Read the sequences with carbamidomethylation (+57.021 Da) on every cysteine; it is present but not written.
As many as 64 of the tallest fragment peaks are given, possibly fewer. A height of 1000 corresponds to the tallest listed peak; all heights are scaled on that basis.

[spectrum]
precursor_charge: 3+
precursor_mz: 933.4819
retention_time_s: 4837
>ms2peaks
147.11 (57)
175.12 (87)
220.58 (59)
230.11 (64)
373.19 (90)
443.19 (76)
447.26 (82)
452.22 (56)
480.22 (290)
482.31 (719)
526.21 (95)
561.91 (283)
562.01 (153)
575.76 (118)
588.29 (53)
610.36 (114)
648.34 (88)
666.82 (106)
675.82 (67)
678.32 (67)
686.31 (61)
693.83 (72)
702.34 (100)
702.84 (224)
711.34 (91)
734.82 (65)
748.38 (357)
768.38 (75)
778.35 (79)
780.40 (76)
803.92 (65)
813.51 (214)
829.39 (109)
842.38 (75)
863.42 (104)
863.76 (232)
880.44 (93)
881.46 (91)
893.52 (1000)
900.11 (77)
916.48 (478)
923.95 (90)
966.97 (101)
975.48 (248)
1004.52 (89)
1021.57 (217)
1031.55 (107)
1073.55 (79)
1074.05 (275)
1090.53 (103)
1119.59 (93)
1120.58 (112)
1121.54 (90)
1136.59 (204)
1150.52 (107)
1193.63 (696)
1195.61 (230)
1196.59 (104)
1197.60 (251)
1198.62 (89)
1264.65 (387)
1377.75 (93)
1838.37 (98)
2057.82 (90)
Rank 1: GGEHVPNSPFQVTALAGDQPSVQPPLR (99%)
Mods: none; Calculated monoisotopic mass: 2797.4147 Da; Share of listed intensity explained: 46%; Cleavages seen: 13 of 26; Organism: Homo sapiens; Measured neutral mass: 2797.424 Da; Order taken from the database: G1-V5, P6-S8, P9-Q11, V12-T13, P20-V22, P24-L26
Assigned peaks: {"y1": 175.12, "int PFQ": 373.19, "y8^2": 447.26, "b5": 480.22, "y4": 482.31, "b11^2": 575.76, "y5": 610.36, "b13-H2O^2": 666.82, "b13^2": 675.82, "b14-H2O^2": 702.34, "b14^2": 711.34, "b8": 778.35, "y8": 893.52, "y9": 1021.57, "y10-NH3": 1119.59, "y10": 1136.59, "b11": 1150.52, "y11": 1193.63, "y12": 1264.65, "y13": 1377.75}

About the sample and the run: Sample from Homo sapiens. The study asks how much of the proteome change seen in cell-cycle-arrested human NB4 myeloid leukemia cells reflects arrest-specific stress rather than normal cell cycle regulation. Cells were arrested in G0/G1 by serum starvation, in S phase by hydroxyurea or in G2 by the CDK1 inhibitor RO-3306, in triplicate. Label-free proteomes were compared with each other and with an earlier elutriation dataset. Experimental condition: strain: NB4; material: cells; medium: RPMI-1640; method: label-free nanoLC-MS/MS, Q Exactive, Top10 HCD. Which fragmentation method? HCD.